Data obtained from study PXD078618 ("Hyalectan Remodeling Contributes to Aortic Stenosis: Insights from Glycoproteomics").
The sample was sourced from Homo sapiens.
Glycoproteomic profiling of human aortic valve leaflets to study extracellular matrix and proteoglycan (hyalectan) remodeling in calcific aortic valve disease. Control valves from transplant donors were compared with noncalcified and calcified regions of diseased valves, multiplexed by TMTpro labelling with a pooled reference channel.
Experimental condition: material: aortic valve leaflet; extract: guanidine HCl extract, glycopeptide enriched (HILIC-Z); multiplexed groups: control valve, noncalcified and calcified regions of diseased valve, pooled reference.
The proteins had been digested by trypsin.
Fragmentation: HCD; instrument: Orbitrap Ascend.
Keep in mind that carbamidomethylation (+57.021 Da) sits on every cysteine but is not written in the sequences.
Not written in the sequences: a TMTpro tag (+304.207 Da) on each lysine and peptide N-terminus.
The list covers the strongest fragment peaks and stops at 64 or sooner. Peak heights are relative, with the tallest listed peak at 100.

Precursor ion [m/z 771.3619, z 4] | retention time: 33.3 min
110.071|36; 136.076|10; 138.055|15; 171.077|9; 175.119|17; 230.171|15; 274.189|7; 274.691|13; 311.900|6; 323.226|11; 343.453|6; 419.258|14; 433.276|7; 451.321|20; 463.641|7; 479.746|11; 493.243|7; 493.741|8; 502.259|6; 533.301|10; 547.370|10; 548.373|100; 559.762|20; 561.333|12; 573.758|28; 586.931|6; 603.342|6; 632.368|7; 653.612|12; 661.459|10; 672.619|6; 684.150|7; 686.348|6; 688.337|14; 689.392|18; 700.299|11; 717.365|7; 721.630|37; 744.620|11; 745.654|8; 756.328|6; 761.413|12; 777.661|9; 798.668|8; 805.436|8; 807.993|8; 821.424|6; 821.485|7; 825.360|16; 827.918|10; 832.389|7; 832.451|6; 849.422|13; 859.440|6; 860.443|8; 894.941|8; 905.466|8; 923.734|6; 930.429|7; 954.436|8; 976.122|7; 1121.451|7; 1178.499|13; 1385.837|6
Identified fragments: y1 +K (451.321), y2 +P (548.373), y2(2+) (274.691), y3 +L (661.459), y4 +C (821.485), y10(2+) (717.365), b3 +GQA (561.333), b4 +Q (689.392), b5 +C (849.422), b6(2+) +H (493.741), b7(2+) +C (573.758), b11(2+) (825.360), b14(3+) +HGD (653.612), b15(3+) +G (672.619), b16(3+) +M[Oxidation] (721.630), b18(3+) +VC (807.993), b5-NH3 (832.389), a5 (821.424), imm. H (110.071), imm. Y (136.076)
Best candidate: GQAQCHCPENYHGDGM[Oxidation]VCLPK (98%)
PTMs: oxidation on M16; Precursor mass error: +0.3 ppm; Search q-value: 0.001; Species: Homo sapiens; Measured neutral mass: 3081.418 Da